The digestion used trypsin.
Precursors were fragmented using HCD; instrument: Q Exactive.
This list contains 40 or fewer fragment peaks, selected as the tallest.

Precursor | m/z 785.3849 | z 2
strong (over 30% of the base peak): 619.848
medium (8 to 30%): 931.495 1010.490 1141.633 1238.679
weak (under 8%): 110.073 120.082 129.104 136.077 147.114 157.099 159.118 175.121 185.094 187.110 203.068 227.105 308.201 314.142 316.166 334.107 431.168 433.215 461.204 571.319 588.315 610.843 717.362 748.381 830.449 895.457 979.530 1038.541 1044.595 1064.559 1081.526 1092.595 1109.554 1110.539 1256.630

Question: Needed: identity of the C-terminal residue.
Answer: Residue: arginine (R).

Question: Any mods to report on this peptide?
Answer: Yes, as follows: carbamidomethylation on C11.

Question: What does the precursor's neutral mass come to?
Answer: In daltons, 1568.755, from (m/z − 1.00728) × 2.

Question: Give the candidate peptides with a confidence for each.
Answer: SPEFVDFTAQC[+57.0215]LR (very high)

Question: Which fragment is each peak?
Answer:
- 120.08: imm(F)
- 157.10: a2
- 175.12: y1
- 185.09: b2
- 314.14: b3
- 433.22: a4
- 461.20: b4
- 748.38: y6
- 895.46: y7
- 1010.49: y8
- 1109.55: y9
- 1256.63: y10

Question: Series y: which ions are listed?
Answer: y1, y6, y7, y8, y9 and y10.